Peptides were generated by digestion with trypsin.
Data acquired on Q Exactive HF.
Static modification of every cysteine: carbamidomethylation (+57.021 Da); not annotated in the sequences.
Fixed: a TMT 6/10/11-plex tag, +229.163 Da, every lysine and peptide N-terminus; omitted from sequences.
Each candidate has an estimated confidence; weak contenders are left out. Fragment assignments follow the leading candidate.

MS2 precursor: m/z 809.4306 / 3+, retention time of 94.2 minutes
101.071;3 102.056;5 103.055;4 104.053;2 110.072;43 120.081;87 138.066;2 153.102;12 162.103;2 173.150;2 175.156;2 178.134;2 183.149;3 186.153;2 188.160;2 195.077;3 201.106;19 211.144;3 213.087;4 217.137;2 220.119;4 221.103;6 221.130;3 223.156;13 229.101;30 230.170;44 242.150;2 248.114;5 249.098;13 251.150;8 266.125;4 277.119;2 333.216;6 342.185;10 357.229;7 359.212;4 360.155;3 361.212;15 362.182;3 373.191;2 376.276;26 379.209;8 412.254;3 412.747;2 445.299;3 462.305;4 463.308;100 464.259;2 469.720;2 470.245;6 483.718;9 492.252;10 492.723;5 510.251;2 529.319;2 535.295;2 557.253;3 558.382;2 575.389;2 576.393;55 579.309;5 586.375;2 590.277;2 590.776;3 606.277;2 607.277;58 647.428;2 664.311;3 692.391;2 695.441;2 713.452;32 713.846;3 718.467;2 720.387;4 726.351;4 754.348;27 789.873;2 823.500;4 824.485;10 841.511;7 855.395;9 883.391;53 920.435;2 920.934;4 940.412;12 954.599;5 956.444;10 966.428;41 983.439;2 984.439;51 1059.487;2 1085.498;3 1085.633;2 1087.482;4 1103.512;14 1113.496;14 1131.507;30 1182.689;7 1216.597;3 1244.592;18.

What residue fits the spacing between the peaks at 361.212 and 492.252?
The residue matching the gap of 131.040 is methionine (M), residue mass 131.040.

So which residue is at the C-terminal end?
Lysine, i.e. K.

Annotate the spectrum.
376.276: y1 +K, 463.308: y2 +S, 576.393: y3 +I, 713.452: y4 +H, 357.229: y4++, 841.511: y5 +Q, 954.599: y6 +L, 1085.633: y7 +M, 1182.689: y8 +P, 361.212: b1 +M, 492.252: b2 +M, 607.277: b3 +D, 754.348: b4 +F, 883.391: b5 +E, 984.439: b6 +T, 1131.507: b7 +F, 1244.592: b8 +L, 445.299: y2-H2O, 223.156: y2-H2O++, 558.382: y3-H2O, 695.441: y4-H2O, 823.500: y5-H2O, 824.485: y5-NH3, 412.254: y5-H2O++, 412.747: y5-NH3++, 966.428: b6-H2O, 1113.496: b7-H2O, 333.216: a1, 464.259: a2, 726.351: a4, 855.395: a5, 956.444: a6, 1103.512: a7, 1216.597: a8, 183.149: int LP-CO, 201.106: int PM-CO, 211.144: int LP, 229.101: int PM, 242.150: int LQ, 251.150: int HI, 266.125: int QH, 277.119: int FE, 342.185: int LPM, 373.191: int MLQ, 379.209: int LQH, 470.245: int PMLQ, 510.251: int MLQH, 720.387: int PMLQHI, 101.071: Q immonium, 102.056: E immonium, 104.053: M immonium, 110.072: H immonium, 120.081: F immonium, 230.170: whole tag

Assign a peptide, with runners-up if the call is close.
MMDFETFLPMLQHISK (0.99)

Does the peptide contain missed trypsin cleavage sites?
It has none.

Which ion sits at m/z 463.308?
The peak at m/z 463.308 belongs to y2, i.e. the last 2 residues (SK), charge 1+.

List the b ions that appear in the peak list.
b1, b2, b3, b4, b5, b6, b7 and b8.

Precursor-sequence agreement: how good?
From the calculated m/z, 809.4277, an error of +3.5 ppm follows.